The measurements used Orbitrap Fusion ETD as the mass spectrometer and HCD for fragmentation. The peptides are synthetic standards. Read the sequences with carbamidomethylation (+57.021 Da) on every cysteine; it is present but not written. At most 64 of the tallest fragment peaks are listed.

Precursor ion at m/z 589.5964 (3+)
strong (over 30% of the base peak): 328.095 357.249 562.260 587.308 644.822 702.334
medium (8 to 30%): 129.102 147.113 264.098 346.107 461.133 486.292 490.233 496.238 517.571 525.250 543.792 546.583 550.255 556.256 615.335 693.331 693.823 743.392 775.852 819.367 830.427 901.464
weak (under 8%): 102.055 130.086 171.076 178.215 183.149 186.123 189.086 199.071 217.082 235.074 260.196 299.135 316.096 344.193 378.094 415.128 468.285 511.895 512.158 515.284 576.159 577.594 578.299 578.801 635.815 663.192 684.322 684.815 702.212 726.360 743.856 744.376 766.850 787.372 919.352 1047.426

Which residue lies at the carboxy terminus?
K, that is, lysine.

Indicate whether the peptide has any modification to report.
Yes, it is modified: oxidation on M3.

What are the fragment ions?
- y1 +K, 147.113
- y2 +L, 260.196
- y3 +P, 357.249
- y4 +E, 486.292
- y5 +E, 615.335
- y6 +Q, 743.392
- y7 +S, 830.427
- y8 +A, 901.464
- y9++ +K, 515.284
- y10++ +G, 543.792
- y11++ +S, 587.308
- y12++ +D, 644.822
- y13++ +D, 702.334
- y14++ +M(+15.99), 775.852
- y14+++, 517.571
- y15++ +S, 819.367
- y15+++, 546.583
- b2 +ES, 217.082
- y1-H2O, 129.102
- y1-NH3, 130.086
- y4-H2O, 468.285
- y6-NH3, 726.360
- y11-H2O++, 578.299
- y11-NH3++, 578.801
- y12-H2O++, 635.815
- y13-H2O++, 693.331
- y13-NH3++, 693.823
- y14-CH4SO++, 743.856
- y14-H2O++, 766.850
- y15-CH4SO++, 787.372
- b2-H2O, 199.071
- b3-H2O, 346.107
- b4-H2O, 461.133
- b5-H2O, 576.159
- b6-H2O, 663.192
- b9-H2O, 919.352
- a1, 102.055
- a2, 189.086
- int. GK, 186.123
- int. SM(+15.99), 235.074
- int. SGKA, 344.193
- int. M(+15.99)DD, 378.094

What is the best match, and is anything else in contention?
ESM(+15.99)DDSGKASQEEPLK
How sure: 0.99
Other possibilities: nothing close